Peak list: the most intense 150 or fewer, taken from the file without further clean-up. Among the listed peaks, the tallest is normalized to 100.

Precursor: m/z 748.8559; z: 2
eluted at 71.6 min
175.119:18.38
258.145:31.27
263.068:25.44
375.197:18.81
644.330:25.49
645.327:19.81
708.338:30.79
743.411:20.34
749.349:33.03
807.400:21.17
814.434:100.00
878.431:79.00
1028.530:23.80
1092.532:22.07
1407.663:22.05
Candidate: SGIM[+15.9949]DVAVSM[+15.9949]VEAR - confident, 99%
Chemical formula: C60H105N17O23S2
Calculated mass: 1495.7011 Da
Mass error: -2.5 ppm
Explained intensity: 81%
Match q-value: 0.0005
From protein: acetyl-CoA carboxytransferase (CHLRE_12g519100v5, A8J646)
Observed mass: 1495.697 Da
Order not shown by the fragments: S1-I3, D5-V6, S9-V11, E12-A13
Interpreted peaks:
- 175.119: y1 +R
- 375.197: y3 +EA
- 708.338: y6 +SM[+15.9949]V
- 807.400: y7 +V
- 878.431: y8 +A
- 1092.532: y10 +DV
- 258.145: b3 +SGI
- 644.330: y6-64
- 814.434: y8-64
- 1028.530: y10-64
- 263.068: internal-M[+15.9949]D

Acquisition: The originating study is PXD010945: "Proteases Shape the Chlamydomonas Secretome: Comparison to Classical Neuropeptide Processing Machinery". Material from Chlamydomonas reinhardtii was analysed. Sample conditions: material: soluble secretome of mating gametes; extract: SDS-PAGE gel slice, tryptic digest. Cleaved with trypsin. Source instrument: Orbitrap Fusion.